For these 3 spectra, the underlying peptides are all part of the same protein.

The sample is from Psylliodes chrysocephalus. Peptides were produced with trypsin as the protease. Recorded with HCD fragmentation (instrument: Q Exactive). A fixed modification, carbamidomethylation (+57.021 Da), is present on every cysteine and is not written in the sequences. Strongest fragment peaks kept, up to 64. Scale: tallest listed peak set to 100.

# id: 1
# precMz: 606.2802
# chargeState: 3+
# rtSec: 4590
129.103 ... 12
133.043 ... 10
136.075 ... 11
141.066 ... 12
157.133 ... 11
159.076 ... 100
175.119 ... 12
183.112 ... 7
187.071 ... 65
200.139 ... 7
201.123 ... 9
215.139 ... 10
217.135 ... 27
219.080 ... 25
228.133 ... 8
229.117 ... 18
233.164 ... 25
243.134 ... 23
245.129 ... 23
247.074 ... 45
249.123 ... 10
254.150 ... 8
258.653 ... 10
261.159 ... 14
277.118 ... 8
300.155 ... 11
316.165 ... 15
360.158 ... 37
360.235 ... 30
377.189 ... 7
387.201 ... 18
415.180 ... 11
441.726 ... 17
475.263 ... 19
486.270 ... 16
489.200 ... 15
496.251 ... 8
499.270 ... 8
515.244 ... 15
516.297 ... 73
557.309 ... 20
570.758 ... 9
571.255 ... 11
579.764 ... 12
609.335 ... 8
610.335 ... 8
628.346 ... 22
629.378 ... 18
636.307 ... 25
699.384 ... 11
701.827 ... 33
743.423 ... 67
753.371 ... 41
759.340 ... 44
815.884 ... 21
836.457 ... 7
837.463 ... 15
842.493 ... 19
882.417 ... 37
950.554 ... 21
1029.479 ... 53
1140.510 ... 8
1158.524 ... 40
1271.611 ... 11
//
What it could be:
#1 DALDMLEFEFMDGRK | near certain
Matched peaks: a2+ = 159.076, b2+ = 187.071, y8+ = 1029.479, internal-DM = 247.074, y12++ = 759.340, y6+ = 753.371, y9+ = 1158.524, y7+ = 882.417, internal-LDM = 360.158, y11++ = 701.827, y3+ = 360.235, internal-ML-CO = 217.135, y10++ = 636.307, internal-DM-CO = 219.080, internal-LE = 243.134, internal-ML = 245.129, y13++ = 815.884, y4+ = 475.263, internal-LD = 229.117, y8++ = 515.244, internal-DMLE = 489.200, y9++ = 579.764, y1-H2O+ = 129.103, b3+ = 300.155, y10+ = 1271.611, y9-NH3++ = 571.255, b4+ = 415.180, internal-LE-CO = 215.139, internal-EF-CO = 249.123, internal-LD-CO = 201.123, y9-H2O++ = 570.758, internal-EF = 277.118, y9-H2O+ = 1140.510, y6++ = 377.189

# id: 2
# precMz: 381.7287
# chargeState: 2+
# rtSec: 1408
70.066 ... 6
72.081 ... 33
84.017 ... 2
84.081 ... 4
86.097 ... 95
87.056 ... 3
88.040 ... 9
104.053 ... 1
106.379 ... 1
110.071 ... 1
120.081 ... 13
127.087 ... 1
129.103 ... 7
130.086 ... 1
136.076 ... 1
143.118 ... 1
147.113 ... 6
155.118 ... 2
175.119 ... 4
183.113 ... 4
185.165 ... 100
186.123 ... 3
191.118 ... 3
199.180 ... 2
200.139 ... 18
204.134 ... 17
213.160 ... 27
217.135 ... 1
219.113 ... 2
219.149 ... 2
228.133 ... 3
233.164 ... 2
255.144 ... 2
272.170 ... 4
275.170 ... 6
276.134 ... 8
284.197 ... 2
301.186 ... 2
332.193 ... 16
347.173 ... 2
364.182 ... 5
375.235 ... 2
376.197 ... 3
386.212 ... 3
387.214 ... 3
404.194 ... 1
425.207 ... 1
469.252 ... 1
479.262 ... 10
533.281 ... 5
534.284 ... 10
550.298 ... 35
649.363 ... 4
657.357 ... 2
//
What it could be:
#1 LVAFGAGK | near certain
Matched peaks: a2+ = 185.165, imm L/I = 86.097, y6+ = 550.298, imm V = 72.081, b2+ = 213.160, y2+ = 204.134, y4+ = 332.193, imm F = 120.081, y5+ = 479.262, internal-AFG = 276.134, y1-H2O+ = 129.103, y3+ = 275.170, y1+ = 147.113, imm K-NH3 = 84.081, y7+ = 649.363, y2-H2O+ = 186.123, internal-AF-CO = 191.118, b3+ = 284.197, internal-AFGA = 347.173, internal-AF = 219.113, y1-NH3+ = 130.086

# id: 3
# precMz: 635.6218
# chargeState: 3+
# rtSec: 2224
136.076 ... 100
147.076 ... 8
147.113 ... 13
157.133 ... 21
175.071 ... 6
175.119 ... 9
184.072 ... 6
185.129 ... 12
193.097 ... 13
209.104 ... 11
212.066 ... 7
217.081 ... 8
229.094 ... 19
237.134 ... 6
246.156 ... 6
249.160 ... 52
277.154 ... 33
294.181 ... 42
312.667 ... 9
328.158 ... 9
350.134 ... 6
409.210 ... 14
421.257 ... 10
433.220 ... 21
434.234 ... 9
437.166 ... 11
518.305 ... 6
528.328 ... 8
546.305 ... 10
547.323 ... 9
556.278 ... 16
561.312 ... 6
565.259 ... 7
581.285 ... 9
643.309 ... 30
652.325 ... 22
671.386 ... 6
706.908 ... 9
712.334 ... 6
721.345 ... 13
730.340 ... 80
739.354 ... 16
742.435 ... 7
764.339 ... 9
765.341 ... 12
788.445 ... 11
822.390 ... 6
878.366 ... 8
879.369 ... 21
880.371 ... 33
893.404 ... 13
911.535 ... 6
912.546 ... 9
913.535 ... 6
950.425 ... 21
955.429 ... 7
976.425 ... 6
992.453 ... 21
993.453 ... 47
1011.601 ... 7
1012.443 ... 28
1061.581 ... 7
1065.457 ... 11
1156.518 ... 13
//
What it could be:
#1 ALVHCASTDGYSSFDFK | near certain
Matched peaks: imm Y = 136.076, y6+ = 730.340, y2+ = 294.181, y2-NH3+ = 277.154, y5+ = 643.309, b10+ = 1012.443, b6+ = 652.325, a2+ = 157.133, y8+ = 950.425, b7+ = 739.354, y4+ = 556.278, y3+ = 409.210, y7+ = 893.404, y1+ = 147.113, b7-H2O+ = 721.345, b2+ = 185.129, internal-TDGY = 437.166, y9+ = 1065.457, b4+ = 421.257, b5+ = 581.285, internal-TD = 217.081, internal-SS-CO = 147.076, b9+ = 955.429, internal-VH = 237.134, y6-H2O+ = 712.334, internal-SS = 175.071, internal-SFD = 350.134, b8-H2O+ = 822.390

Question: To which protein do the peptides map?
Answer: Pesticidal crystal protein domain-containing protein (PSYICH_LOCUS13153, A0A9P0D2R2).

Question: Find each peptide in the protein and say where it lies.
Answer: ALVHCASTDGYSSFDFK (95-111), LVAFGAGK (128-135), DALDMLEFEFMDGRK (454-468).

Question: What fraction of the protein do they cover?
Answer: 8% of the protein: 40 of 520 residues.